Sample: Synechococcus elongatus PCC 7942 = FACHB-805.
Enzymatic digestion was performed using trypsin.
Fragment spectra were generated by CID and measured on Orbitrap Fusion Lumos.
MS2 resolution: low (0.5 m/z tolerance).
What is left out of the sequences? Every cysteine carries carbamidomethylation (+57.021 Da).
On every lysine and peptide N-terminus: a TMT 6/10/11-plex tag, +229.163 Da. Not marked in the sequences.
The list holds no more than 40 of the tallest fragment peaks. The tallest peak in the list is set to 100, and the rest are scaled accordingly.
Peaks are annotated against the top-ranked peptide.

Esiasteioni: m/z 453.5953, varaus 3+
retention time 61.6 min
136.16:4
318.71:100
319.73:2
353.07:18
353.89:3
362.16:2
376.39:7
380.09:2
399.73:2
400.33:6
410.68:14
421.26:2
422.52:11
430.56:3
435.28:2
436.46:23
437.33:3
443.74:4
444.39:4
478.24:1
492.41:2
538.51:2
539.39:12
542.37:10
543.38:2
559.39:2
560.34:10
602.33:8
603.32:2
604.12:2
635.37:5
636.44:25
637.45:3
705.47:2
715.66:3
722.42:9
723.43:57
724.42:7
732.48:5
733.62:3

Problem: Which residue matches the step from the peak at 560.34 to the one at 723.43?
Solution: Measured gap 163.09 versus residue mass 163.06: a match to tyrosine (Y).

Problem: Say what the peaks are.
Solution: 376.39 -> y_1 +K, 539.39 -> y_2 +Y, 636.44 -> y_3 +P, 318.71 -> y_3^2+, 400.33 -> y_4^2+ +Y, 443.74 -> y_5^2+ +S, 560.34 -> b_4, 723.43 -> b_5 +Y, 410.68 -> b_6^2+ +P, 492.41 -> b_7^2+ +Y, 542.37 -> b_4-H2O, 136.16 -> imm Y, 543.38 -> b_4-H2O M+1, 637.45 -> y_3 M+1, 724.42 -> b_5 M+1

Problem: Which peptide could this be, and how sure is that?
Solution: GSVSYPYK (0.99)

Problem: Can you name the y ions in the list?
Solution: y1, y2, y3, y4 and y5.

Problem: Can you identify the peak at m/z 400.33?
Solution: m/z 400.33: y_4^2+, the last 4 residues (YPYK), charge 2+.

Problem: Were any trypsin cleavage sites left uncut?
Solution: No, none.